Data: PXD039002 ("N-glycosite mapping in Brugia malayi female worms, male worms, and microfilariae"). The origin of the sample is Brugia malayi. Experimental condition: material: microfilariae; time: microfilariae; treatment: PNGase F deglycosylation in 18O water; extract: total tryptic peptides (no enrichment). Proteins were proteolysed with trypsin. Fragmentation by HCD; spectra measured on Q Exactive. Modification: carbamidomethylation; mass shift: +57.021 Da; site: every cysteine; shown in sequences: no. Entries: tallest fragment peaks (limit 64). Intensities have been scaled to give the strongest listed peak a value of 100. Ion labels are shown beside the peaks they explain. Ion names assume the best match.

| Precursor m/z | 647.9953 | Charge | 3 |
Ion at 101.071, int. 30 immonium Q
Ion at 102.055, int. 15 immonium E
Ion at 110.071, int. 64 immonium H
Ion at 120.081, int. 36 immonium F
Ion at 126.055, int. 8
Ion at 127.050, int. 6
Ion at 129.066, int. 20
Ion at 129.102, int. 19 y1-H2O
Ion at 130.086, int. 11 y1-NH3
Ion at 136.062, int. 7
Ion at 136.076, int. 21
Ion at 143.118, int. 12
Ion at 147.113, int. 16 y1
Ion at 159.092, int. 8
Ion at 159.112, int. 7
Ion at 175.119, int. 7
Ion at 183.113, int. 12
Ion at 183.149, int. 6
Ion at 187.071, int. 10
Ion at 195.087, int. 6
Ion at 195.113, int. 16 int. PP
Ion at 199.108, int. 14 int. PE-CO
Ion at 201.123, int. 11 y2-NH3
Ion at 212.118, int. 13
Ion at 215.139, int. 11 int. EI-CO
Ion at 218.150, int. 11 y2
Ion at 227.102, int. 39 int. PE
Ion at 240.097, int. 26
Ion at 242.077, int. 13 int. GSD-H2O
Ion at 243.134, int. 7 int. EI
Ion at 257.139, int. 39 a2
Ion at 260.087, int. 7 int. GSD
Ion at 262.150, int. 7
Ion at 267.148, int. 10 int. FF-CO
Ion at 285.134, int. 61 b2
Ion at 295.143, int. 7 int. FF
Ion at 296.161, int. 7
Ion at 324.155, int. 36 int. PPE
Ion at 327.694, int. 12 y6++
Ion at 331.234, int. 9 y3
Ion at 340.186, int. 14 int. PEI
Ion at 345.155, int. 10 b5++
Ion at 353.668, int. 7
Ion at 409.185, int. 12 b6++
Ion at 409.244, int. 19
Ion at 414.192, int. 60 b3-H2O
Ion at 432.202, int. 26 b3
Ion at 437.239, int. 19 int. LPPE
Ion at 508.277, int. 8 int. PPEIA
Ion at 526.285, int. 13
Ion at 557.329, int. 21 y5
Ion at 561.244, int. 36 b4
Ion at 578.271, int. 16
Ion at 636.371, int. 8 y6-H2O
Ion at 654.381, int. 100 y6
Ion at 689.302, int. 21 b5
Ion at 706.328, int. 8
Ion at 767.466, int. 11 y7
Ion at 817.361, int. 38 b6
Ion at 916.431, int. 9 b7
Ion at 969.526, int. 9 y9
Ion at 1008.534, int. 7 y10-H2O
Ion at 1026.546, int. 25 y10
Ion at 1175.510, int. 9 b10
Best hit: HFFEQQVGSDLPPEIAK
Confidence: 99%
Modifications: none; Elemental formula: C89H132N22O27; Monoisotopic mass: 1940.9632 Da; Share of listed intensity explained: 79%; Bond coverage: 13 of 16; From protein: Phosphoenolpyruvate carboxykinase [GTP] (bma-pck-1, A0A0J9XT10); Protein positions: 665-681; Neutral mass: 1940.964 Da